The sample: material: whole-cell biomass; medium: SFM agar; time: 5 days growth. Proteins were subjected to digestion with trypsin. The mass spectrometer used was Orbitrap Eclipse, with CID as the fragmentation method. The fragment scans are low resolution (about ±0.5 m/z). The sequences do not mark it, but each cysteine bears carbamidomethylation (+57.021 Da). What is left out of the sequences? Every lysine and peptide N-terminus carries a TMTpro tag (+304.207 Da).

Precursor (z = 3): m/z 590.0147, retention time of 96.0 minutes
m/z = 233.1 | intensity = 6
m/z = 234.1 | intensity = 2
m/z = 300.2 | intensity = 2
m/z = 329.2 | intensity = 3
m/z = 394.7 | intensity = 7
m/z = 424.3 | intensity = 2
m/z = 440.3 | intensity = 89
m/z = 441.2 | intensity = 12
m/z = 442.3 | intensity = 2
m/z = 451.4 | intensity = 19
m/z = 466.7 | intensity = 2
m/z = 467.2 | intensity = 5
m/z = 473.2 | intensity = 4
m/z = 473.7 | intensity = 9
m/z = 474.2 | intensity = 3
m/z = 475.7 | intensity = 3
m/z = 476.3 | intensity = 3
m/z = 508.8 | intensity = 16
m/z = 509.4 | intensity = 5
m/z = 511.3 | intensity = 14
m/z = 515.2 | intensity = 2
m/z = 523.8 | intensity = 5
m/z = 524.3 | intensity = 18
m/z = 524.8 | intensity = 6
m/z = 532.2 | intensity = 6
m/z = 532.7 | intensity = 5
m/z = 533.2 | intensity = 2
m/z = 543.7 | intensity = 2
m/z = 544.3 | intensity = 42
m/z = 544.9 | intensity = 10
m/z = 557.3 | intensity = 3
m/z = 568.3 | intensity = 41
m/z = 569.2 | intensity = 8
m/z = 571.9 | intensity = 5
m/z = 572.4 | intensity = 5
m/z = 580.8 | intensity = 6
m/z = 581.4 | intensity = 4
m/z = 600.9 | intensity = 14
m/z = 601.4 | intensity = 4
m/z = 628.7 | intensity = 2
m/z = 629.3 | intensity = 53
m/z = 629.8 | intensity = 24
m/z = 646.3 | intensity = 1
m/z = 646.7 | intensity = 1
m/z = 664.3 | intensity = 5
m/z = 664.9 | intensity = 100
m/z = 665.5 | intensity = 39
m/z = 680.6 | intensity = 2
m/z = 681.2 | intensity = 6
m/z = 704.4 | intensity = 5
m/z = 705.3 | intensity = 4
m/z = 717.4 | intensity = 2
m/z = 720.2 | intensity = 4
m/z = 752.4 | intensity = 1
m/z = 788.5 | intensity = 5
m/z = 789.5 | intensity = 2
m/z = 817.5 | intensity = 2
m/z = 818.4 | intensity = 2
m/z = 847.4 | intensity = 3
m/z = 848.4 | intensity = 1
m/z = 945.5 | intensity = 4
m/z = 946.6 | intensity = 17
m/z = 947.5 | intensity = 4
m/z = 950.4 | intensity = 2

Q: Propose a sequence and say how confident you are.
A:
  ELVAALDALGAPPAR | 0.99

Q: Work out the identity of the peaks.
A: y4 440.3, y5 +A 511.3, y6 +G 568.3, y7 +L 681.2, y8 +A 752.4, b4 717.4, b5 +A 788.5, b6 2+ +L 451.4, b7 2+ +D 508.8, b8 2+ +A 544.3, b9 2+ +L 600.9, b10 2+ +G 629.3, b11 2+ +A 664.9, y4 13C 441.2, y6 13C 569.2, b5 13C 789.5

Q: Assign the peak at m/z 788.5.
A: m/z 788.5 is b5: the first 5 residues (ELVAA), charge 1+.

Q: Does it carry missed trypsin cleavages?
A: Zero missed sites.

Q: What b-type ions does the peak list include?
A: b4, b5, b6, b7, b8, b9, b10 and b11.